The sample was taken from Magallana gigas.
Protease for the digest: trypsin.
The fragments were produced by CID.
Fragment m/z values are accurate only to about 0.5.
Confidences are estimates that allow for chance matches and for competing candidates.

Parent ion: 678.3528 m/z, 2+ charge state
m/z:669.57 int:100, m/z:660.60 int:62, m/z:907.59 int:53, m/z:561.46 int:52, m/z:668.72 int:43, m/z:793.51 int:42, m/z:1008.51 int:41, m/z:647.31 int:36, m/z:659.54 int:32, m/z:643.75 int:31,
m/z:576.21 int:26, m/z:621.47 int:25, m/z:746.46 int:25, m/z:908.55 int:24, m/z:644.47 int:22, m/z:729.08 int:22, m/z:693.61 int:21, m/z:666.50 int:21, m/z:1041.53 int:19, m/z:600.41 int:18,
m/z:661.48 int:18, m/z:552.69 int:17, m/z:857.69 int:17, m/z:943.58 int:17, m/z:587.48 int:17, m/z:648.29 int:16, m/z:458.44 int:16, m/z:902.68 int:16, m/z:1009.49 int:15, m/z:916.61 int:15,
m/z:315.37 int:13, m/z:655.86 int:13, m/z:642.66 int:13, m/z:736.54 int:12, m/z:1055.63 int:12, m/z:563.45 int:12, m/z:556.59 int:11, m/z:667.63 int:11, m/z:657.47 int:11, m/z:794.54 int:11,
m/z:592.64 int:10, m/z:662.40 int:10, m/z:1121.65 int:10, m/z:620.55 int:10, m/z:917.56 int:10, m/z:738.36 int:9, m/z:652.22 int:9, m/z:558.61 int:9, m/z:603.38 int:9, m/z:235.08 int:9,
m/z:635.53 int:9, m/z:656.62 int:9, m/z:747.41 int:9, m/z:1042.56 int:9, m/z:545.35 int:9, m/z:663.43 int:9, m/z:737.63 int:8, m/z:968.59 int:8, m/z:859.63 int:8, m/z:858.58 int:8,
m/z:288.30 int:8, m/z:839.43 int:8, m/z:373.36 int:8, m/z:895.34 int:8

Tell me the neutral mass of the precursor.
1354.691 Da = 2 × (m/z − 1.00728).

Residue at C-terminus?
R (arginine).

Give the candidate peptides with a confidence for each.
YALTNGDYGIIR (almost certain)

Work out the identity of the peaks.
{"y(2)": 288.30, "y(4)": 458.44, "y(5)": 621.47, "y(6)": 736.54, "y(7)": 793.51, "y(8)": 907.59, "y(9)": 1008.51, "y(10)": 1121.65, "y(10)++": 561.46, "b(2)": 235.08, "b(5)": 563.45, "b(6)": 620.55, "b(5)-H2O": 545.35, "b(6)-NH3 or y(5)-H2O": 603.38, "precursor-H2O++": 669.57, "y(7) M+1": 794.54, "y(8) M+1": 908.55, "y(9) M+1": 1009.49}

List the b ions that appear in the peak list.
b2, b5 and b6.

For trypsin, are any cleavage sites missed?
Missed sites: 0.

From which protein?
Coatomer subunit alpha (A0A8W8N1H7), residues 563 to 574; it is shared, with other genes numbering 3.